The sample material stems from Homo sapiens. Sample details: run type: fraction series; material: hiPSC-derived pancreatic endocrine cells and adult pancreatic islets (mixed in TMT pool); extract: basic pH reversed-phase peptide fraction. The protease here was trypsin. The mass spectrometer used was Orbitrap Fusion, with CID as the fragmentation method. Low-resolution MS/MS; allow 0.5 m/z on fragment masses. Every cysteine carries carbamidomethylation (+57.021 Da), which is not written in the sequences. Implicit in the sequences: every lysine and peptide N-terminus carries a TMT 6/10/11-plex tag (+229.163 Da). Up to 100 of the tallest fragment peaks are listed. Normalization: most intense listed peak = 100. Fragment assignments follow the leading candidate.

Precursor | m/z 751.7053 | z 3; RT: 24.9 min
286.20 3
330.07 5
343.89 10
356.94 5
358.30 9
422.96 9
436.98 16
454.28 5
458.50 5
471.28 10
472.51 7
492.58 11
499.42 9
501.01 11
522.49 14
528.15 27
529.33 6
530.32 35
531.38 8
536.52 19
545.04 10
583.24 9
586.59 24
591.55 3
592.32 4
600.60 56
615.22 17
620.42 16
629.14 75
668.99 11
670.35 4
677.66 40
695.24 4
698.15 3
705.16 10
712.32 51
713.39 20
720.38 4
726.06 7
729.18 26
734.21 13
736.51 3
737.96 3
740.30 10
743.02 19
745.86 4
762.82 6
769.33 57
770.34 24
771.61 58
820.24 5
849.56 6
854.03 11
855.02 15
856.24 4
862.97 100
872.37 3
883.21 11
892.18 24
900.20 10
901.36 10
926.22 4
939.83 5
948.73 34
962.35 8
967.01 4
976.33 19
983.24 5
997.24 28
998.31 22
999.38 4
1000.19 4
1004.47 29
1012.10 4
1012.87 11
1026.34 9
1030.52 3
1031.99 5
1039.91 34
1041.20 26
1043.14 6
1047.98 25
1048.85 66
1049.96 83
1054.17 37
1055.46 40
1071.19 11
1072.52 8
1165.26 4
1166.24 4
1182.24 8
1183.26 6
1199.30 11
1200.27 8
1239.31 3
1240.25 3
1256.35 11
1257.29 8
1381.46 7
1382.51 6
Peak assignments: b11++ (629.14), b14++ (771.61), y9 (769.33), b10++ (600.60), y8 (712.32), b12++ (677.66), y12 (1054.17), b3 (530.32), b21++ (1039.91), y21++ (948.73), b20++ (1004.47), y11 (997.24), y6 (528.15), y9 M+1 (770.34), b17++ (892.18), y11 M+1 (998.31), y8 M+1 (713.39), b13++ (743.02), b9++ (536.52), b19++ (976.33), y7 (615.22), b6++ (436.98), b8++ (501.01), b11 (1256.35), y5 (471.28), b4++ (343.89), y10 (900.20), b1 (358.30), y11++ (499.42), b11 M+1 (1257.29), b3 M+1 (531.38), y16 (1381.46), y6 M+1 (529.33), y16 M+1 (1382.51), a1 (330.07), y8-NH3 (695.24), b6 (872.37)
Proposed peptides:
1. QGDRGEAGAQGPMGPSGPAGAR [firm, 99%]
Measured neutral mass: 2252.094 Da
Order not shown by the fragments: G2-D3, G5-E6, A7-G8, P18-A19